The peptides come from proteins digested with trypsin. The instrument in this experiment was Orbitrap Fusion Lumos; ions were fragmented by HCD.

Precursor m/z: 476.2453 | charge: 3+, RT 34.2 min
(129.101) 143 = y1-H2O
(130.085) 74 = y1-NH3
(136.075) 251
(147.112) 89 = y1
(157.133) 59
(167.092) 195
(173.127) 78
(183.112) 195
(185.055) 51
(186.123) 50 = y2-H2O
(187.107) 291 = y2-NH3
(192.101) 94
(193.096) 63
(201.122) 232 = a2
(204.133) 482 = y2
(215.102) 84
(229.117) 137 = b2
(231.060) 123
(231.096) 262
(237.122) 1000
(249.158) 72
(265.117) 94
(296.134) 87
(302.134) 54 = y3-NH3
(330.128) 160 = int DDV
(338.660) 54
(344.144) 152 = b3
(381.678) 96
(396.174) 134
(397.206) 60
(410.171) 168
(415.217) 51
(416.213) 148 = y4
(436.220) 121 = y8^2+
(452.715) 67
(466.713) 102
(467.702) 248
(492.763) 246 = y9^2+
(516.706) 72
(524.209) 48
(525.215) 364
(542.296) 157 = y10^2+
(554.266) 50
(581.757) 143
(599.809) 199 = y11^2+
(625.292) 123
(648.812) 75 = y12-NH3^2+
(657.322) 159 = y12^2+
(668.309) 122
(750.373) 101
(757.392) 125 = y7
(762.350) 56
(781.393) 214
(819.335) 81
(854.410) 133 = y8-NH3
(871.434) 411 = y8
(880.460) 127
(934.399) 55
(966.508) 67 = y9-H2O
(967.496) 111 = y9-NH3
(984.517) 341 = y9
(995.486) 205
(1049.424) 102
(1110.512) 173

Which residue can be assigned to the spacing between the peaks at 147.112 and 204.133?
The separation is 57.021, consistent with glycine (G) at residue mass 57.021.

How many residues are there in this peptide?
The peptide is 13 residues long.

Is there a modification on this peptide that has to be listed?
No.

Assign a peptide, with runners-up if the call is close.
LDDVLNNRAPDGK
Reliability: confident

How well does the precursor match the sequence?
Theoretical m/z 476.2477; mass error -5.0 ppm.

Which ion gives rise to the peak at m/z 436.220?
The ion y8^2+ accounts for m/z 436.220: the last 8 residues (NNRAPDGK), charge 2+.

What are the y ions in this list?
y1, y2, y4, y7, y8, y9, y10, y11 and y12.